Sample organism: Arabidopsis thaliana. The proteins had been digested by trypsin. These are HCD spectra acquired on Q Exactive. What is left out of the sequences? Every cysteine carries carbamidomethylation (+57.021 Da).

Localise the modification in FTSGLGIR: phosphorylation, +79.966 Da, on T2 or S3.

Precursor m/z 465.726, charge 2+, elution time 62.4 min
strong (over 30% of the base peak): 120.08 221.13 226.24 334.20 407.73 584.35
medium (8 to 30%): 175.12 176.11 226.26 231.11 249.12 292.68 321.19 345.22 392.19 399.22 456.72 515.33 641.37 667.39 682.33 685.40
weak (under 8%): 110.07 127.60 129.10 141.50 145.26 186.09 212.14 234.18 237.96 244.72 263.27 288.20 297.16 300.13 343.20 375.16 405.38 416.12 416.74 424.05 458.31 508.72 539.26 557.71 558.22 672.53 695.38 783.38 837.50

For b2 at 249.12 and y6 at 682.33, S3 gives a match and placement on T2 gives none. The location is S3: FTS(ph)GLGIR.

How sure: firm
Assigned peaks: 120.08 -> Imm-F | 175.12 -> y1 | 221.13 -> a2 | 231.11 -> b2-H2O | 249.12 -> b2 | 288.20 -> y2 | 292.68 -> y6-H3PO4²⁺ | 343.20 -> y7-H3PO4²⁺ | 345.22 -> y3 | 375.16 -> b4-H3PO4 | 392.19 -> y7²⁺ | 416.12 -> b3 | 416.74 -> precursor-H3PO4²⁺ | 456.72 -> precursor-H2O²⁺ | 458.31 -> y4 | 515.33 -> y5 | 584.35 -> y6-H3PO4 | 682.33 -> y6 | 685.40 -> y7-H3PO4 | 783.38 -> y7